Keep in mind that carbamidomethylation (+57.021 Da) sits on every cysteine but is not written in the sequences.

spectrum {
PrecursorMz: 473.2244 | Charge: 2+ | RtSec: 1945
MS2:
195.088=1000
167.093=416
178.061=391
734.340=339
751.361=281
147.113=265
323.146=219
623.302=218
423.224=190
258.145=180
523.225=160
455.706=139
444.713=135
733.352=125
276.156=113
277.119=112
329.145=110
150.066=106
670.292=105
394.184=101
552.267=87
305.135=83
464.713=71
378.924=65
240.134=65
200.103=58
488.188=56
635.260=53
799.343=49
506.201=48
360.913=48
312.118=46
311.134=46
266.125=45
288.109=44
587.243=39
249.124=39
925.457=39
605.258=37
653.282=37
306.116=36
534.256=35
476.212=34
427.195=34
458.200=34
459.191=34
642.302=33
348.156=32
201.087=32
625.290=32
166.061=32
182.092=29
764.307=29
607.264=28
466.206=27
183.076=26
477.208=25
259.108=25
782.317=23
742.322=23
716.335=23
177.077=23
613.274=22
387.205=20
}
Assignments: 147.11 = y1 +K, 276.16 = y2 +E, 423.22 = y3 +F, 552.27 = y4 +E, 623.30 = y5 +A, 751.36 = y6 +Q, 444.71 = y7++ +H, 195.09 = b2 +GH, 323.15 = b3 +Q, 394.18 = b4 +A, 523.23 = b5 +E, 670.29 = b6 +F, 799.34 = b7 +E, 258.15 = y2-H2O, 534.26 = y4-H2O, 733.35 = y6-H2O, 734.34 = y6-NH3, 177.08 = b2-H2O, 305.14 = b3-H2O, 306.12 = b3-NH3, 506.20 = b5-NH3, 782.32 = b7-NH3, 167.09 = a2, 642.30 = a6, 464.71 = precursor-NH3++, 183.08 = internal-AE-H2O, 200.10 = internal-QA, 201.09 = internal-AE, 249.12 = internal-EF-CO, 259.11 = internal-EF-H2O, 266.13 = internal-HQ, 277.12 = internal-EF, 311.13 = internal-QAE-H2O, 329.15 = internal-QAE, 348.16 = internal-AEF, 466.21 = internal-HQAE, 476.21 = internal-QAEF
Assignment: GHQAEFEK
Reliability: 0.99
Also possible: none
PTMs: none
Theoretical neutral mass: 944.4352 Da
Matched intensity: 76%
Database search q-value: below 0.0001
Protein match: Hemerythrin-like domain-containing protein (B9G79_01835, A0A1Z3N4Q9)
Position in protein: 93-100
Organism: Bdellovibrio bacteriovorus
Observed mass: 944.434 Da
Order taken from the database: none

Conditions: Sample details: organism: Bdellovibrio bacteriovorus; material: cells; extract: whole cell extract; method: Q Exactive, HCD, 120 min gradient. The proteins underwent trypsin digestion. MS2 fragmentation method: HCD.